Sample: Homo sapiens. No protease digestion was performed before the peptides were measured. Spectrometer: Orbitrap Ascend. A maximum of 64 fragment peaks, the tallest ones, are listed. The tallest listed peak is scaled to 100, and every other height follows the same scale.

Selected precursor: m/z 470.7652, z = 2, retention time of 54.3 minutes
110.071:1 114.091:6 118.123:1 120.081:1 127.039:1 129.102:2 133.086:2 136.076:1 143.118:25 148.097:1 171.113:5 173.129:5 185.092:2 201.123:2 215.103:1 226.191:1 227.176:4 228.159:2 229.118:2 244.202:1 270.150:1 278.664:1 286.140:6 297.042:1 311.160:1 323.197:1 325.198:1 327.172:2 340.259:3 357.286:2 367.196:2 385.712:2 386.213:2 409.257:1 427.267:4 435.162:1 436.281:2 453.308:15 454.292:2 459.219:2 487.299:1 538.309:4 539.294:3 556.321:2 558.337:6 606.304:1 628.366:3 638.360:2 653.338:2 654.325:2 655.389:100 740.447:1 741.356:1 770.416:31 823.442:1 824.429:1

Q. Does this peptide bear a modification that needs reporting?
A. None to report.

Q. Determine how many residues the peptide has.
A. Residues: 9.

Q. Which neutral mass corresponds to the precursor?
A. 939.516 Da. Working: subtract the proton mass 1.00728 from the m/z, then multiply by 2.

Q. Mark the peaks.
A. {"y6+": 655.389, "y7+": 770.416, "a2+": 143.118, "b3+": 286.140, "y5+": 558.337, "b2+": 171.113, "internal PARVN": 538.309, "y6-NH3+": 638.360, "internal LD-CO": 201.123, "internal LD": 229.118, "y7++": 385.712, "b8+": 823.442, "y4+": 487.299, "y2-NH3+": 215.103, "internal PAR": 325.198}

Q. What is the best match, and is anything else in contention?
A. GLDPARVNV, probability 99%

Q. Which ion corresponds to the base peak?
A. That peak, m/z 655.389, is y6+: the last 6 residues (PARVNV), charge 1+.

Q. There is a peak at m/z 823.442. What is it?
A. The peak at m/z 823.442 comes from b8+, that is, the first 8 residues (GLDPARVN), charge 1+.